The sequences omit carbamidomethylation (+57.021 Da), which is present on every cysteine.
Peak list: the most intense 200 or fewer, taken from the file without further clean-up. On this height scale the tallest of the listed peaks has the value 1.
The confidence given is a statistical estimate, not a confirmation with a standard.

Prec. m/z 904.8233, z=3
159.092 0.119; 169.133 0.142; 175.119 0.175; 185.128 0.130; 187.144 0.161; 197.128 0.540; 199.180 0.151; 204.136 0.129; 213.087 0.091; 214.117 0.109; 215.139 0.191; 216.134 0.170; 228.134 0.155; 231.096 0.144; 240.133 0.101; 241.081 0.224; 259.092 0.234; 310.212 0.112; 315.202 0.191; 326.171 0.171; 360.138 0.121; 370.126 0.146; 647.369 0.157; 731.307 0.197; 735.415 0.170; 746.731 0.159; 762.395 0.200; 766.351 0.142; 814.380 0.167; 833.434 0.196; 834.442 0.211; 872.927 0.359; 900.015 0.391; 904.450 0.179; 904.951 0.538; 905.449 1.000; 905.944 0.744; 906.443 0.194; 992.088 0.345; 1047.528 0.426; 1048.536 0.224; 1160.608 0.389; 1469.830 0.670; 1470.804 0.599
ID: LTEEEELALSKPVLIDVADDKGVTK [90%]
Modifications: none; Theoretical neutral mass: 2711.4481 Da; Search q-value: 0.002; Order not fixed by the main ion series: L1-T2, L7-K11, P12-L14, D16-V17, D20-K25
Assigned peaks: 1469.830 = y14, 197.128 = b2-18, 1047.528 = y10, 1160.608 = y11, 259.092 = internal EE, 1048.536 = y10 13C, 241.081 = internal EE-18, 762.395 = y7, 731.307 = b6, 833.434 = y8, 215.139 = b2, 326.171 = b3-18, 216.134 = internal SK, 735.415 = y14^2, 187.144 = a2, 647.369 = y6, 231.096 = internal TE, 185.128 = internal LA, 360.138 = internal TEE, 310.212 = internal PVL, 213.087 = internal TE-18

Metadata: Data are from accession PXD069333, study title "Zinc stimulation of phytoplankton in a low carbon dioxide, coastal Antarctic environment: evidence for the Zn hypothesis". Protease: trypsin. Spectra were acquired on Orbitrap Fusion.